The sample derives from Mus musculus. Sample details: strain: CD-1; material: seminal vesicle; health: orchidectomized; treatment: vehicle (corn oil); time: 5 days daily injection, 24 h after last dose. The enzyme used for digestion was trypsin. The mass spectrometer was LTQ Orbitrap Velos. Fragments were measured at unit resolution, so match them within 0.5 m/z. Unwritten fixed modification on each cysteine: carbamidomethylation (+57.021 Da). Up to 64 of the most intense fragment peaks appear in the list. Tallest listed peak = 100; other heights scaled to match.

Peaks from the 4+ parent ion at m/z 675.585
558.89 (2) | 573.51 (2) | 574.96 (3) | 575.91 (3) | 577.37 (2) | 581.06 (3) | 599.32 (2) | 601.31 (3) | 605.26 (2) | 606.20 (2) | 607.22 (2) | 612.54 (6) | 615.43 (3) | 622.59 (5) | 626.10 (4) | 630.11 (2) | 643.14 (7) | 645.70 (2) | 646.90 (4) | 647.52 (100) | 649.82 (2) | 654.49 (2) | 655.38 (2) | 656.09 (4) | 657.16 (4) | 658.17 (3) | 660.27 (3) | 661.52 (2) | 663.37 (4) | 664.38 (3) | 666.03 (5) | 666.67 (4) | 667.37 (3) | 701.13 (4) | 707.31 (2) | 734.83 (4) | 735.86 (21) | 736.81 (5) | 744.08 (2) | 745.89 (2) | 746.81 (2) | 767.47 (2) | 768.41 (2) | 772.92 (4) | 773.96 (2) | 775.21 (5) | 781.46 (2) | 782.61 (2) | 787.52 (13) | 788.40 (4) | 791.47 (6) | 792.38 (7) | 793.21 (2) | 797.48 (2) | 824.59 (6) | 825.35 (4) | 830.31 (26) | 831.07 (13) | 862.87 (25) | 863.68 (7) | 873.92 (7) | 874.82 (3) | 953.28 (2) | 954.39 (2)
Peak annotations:
mz,ion
605.26,y5
791.47,y7
735.86,y13^2
787.52,y21^3
862.87,y23^3
599.32,b6
Leading candidate: LPEGTTPEKYLGAEYMQSVGNMRK (secure)
PTMs: none
Chemical formula: C117H187N31O38S2
Share of listed intensity explained: 18%
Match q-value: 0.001
Protein: Serotransferrin (Tf, Q921I1)
Position in protein: 659-682
Protein's organism: Mus musculus
Neutral mass: 2698.311 Da
Residues whose order the peaks leave open: P2-E3, G4-T6, P7-L11, G12-Q17, S18-V19, G20-K24